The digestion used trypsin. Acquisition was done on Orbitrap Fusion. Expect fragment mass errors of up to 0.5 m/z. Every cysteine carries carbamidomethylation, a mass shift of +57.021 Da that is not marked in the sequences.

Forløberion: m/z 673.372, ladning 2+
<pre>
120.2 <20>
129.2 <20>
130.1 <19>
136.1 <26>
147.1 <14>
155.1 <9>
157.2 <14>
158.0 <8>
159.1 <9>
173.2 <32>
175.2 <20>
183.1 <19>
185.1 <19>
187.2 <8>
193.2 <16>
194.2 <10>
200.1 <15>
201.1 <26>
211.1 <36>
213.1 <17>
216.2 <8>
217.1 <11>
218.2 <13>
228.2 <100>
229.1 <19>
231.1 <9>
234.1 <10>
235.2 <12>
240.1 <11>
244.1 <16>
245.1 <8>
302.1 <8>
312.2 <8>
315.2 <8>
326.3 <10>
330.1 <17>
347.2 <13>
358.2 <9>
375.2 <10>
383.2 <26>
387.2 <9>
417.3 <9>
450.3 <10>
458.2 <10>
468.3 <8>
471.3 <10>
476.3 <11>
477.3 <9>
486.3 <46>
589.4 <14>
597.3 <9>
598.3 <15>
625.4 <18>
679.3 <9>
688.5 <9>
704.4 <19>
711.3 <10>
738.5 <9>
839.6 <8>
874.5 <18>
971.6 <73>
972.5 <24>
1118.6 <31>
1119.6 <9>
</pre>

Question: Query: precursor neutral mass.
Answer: The neutral mass is 1344.729 Da, from (m/z − 1.00728) × 2.

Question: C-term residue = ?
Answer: Lysine, symbol K.

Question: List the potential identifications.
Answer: VQFPGIDIELSK
Certainty: very high

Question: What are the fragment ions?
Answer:
- 147.1: y1
- 234.1: y2
- 476.3: y4
- 589.4: y5
- 704.4: y6
- 874.5: y8
- 971.6: y9
- 486.3: y9^2+
- 1118.6: y10
- 228.2: b2
- 375.2: b3
- 129.2: y1-H2O
- 216.2: y2-H2O
- 211.1: b2-NH3
- 358.2: b3-NH3
- 625.4: b6-NH3
- 200.1: a2
- 347.2: y3 or a3
- 120.2: F immonium
- 972.5: y9 13C
- 1119.6: y10 13C

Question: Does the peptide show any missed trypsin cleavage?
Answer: It has none.

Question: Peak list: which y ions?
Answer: y1, y2, y4, y5, y6, y8, y9 and y10.

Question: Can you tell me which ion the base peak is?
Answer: m/z 228.2 represents b2, namely the first 2 residues (VQ), charge 1+.